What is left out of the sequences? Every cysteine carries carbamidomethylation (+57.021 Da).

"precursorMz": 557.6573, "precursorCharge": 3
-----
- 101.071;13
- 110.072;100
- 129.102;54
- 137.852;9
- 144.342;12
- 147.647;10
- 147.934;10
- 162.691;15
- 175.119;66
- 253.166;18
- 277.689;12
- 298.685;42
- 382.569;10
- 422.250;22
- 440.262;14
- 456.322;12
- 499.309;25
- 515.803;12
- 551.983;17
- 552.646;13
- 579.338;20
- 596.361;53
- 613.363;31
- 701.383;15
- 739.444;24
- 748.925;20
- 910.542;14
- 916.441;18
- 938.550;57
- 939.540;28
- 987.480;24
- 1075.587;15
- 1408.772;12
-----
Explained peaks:
ion	m/z
H immonium	110.072
y1	175.119
y5	596.361
y5++	298.685
y4	499.309
b7	739.444
int(PPAR)	422.250
b14++	748.925
y5-NH3	579.338
b2-NH3	253.166
precursor-NH3+++	551.983
y13++	701.383
Q immonium	101.071
Best hit: LREAGLVAQHPPARR, 90%
PTMs: none
Elemental formula: C72H123N27O19
Calculated mass: 1669.9489 Da
Intensity explained: 53%
Cleavages seen: 5 of 14
Stretches of unproven order: L1-R2, E3-V7, A8-H10, P12-R14

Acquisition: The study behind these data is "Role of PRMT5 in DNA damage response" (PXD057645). The sample is from Homo sapiens. Digest: trypsin. Mass spectrometer: Orbitrap Exploris 240. Fragmentation method: HCD.